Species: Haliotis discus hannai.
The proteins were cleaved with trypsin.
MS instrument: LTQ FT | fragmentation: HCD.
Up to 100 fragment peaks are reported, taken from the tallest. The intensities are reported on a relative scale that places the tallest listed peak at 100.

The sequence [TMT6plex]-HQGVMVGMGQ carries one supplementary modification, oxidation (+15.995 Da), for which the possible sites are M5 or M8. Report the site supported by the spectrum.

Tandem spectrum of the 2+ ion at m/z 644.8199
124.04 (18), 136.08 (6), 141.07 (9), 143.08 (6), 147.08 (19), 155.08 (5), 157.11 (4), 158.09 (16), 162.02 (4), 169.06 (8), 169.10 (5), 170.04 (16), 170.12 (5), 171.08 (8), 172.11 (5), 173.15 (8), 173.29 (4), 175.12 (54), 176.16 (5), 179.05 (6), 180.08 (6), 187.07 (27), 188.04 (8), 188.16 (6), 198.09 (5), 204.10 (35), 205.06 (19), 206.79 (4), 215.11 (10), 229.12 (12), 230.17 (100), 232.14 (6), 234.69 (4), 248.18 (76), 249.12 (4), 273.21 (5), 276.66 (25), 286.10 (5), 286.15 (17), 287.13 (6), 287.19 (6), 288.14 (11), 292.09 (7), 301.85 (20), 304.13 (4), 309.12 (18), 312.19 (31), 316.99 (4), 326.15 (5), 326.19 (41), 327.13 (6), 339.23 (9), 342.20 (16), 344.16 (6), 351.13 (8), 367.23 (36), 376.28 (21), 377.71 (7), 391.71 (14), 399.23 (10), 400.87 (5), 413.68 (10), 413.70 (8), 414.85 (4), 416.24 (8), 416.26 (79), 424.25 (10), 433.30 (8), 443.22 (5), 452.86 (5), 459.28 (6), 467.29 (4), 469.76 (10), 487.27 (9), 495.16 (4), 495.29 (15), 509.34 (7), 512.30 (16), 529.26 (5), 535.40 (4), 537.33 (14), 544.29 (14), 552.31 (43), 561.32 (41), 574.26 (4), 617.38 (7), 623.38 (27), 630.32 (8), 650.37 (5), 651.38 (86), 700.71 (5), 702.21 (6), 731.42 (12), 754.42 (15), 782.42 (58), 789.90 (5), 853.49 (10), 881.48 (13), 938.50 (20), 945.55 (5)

For b5(2+) at 391.71, b5 at 782.42 and b7 at 938.50, M8 gives a match and placement on M5 gives none. Position of the modification: M8. Written out: [TMT6plex]-HQGVMVGM[Oxidation]GQ.

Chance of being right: 99%
Peak labels: y1 147.08, y2-NH3 187.07, y2 204.10, cleaved tag 230.17, y3-CH4SO 287.13, int. GVM 288.14, int. VGM[Oxidation] 304.13, a1 339.23, y4-CH4SO 344.16, y3 351.13, b1 367.23, b5(2+) 391.71, y5-CH4SO 443.22, a2 467.29, b7(2+) 469.76, b2 495.29, b3 552.31, y6-CH4SO 574.26, a4 623.38, b4 651.38, a5 754.42, b5 782.42, a6 853.49, b6 881.48, b7 938.50